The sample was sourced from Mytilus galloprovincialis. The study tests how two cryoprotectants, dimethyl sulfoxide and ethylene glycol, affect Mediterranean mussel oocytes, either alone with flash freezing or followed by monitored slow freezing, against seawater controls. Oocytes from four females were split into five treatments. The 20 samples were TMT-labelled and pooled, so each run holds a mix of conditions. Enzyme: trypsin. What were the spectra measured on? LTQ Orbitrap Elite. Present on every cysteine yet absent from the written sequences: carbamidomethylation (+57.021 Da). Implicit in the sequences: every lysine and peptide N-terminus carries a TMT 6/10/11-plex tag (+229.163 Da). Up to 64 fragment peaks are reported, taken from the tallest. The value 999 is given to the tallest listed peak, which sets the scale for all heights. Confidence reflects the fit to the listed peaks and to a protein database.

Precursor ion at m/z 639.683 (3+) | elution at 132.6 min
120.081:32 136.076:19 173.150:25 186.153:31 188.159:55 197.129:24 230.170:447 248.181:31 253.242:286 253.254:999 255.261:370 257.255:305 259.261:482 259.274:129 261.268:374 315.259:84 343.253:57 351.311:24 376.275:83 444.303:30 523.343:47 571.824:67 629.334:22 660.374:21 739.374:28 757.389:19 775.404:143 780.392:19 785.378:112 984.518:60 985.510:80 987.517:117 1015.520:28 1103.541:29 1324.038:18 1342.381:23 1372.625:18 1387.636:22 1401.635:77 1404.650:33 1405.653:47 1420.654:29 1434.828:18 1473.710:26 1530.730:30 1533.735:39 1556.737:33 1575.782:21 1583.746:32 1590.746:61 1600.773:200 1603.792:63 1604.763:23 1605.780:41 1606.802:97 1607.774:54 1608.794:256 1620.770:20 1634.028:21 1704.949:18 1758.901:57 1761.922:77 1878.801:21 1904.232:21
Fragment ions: 376.275 is y1 +K, 523.343 is y2 +F, 571.824 is y7++, 629.334 is y8++ +D, 343.253 is b1 +L, 444.303 is b2 +T, 660.374 is b4 +SE, 775.404 is b5 +D, 757.389 is b5-H2O, 984.518 is b7-H2O, 985.510 is b7-NH3, 315.259 is a1, 120.081 is imm(F), 230.170 is whole tag
Plausible peptides:
* LTSEDVQEQIFK, carrying a sodium ion in place of a proton (+21.982 Da) at an undetermined site (tentative)
Neutral mass: 1916.027 Da